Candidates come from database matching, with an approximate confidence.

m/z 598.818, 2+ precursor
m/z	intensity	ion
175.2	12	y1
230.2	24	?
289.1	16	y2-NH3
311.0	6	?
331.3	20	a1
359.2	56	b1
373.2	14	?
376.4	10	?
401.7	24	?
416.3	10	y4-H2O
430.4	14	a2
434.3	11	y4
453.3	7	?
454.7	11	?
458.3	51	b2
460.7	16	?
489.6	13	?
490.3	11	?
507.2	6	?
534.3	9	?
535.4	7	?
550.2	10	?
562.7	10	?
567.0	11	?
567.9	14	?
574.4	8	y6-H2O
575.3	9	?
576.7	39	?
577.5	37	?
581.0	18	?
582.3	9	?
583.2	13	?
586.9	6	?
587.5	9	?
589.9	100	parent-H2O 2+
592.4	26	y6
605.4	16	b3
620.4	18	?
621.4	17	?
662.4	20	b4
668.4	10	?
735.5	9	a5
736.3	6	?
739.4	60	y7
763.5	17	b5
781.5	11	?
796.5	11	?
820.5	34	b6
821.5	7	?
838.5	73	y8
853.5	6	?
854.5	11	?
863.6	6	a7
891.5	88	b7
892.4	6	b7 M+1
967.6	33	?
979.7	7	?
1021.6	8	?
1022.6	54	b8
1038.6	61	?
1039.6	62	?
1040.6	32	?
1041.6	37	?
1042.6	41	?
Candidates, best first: {"(tmt)-EVFGTGAMR": "near certain"}
Theoretical neutral mass: 1195.6222 Da; Share of listed intensity explained: 49%; Bonds covered: 8 of 8; From protein: GTPase IMAP family member 5 (GIMAP5, Q96F15); Species: Homo sapiens; Neutral mass: 1195.621 Da

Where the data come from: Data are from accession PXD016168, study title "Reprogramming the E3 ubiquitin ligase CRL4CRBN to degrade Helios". The sample was sourced from Homo sapiens. Recorded for this sample: run type: fraction series; strain: Jurkat; material: cells; health: T-cell acute lymphoblastic leukemia cell line; time: 4 hours; tmt channels: vehicle (DMSO) x3, ALV1 1 µM, ALV2 1 µM; fraction: 12. The proteins underwent trypsin digestion. Fragment spectra were generated by CID and measured on Orbitrap Fusion Lumos. Fragment tolerance: 0.5 m/z.